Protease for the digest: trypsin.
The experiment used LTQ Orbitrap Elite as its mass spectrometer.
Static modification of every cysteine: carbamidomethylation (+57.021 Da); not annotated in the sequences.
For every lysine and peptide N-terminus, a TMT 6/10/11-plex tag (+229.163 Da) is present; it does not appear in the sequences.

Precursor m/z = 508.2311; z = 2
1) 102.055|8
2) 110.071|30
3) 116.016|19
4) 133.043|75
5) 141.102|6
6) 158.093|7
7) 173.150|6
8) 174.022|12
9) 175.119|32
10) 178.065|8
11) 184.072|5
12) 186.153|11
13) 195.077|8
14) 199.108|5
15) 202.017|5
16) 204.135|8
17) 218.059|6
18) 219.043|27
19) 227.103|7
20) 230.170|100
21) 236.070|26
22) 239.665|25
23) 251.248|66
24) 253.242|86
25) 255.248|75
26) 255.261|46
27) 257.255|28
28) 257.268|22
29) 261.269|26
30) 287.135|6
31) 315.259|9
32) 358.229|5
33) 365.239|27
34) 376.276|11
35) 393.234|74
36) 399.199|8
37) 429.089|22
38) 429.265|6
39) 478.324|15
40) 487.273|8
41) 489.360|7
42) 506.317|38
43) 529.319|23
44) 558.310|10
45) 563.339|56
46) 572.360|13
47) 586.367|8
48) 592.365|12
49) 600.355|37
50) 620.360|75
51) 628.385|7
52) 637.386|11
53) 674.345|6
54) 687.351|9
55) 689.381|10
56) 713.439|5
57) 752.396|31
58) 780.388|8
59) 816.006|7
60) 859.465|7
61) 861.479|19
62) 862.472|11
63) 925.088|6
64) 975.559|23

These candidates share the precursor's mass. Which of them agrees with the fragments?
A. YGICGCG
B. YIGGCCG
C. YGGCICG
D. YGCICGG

B

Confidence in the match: strong, 95%
Annotated peaks:
| m/z | ion |
|---|---|
| 230.170 | cleaved tag |
| 133.043 | imm C(cam) |
| 620.360 | b4 |
| 393.234 | b1 |
| 563.339 | b3 |
| 506.317 | b2 |
| 752.396 | a5 |
| 365.239 | a1 |
| 236.070 | y2 |
| 478.324 | a2 |
| 592.365 | a4 |
| 780.388 | b5 |
| 218.059 | y2-H2O |